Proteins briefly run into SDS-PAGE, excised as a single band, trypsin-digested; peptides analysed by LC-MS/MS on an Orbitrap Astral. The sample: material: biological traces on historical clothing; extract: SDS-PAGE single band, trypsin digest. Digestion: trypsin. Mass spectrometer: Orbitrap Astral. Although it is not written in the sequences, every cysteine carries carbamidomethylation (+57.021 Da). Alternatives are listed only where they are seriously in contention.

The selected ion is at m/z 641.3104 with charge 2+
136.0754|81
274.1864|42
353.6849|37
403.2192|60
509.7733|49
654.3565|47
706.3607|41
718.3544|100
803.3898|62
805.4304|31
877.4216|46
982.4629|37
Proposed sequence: EGLYTPGM[Oxidation]ELR
Confidence in the match: about even, 60%
Measured neutral mass: 1280.606 Da
Peak labels: y8 at 982.46 | b7 at 718.35 | y6-64 at 654.36 | Imm-Y at 136.08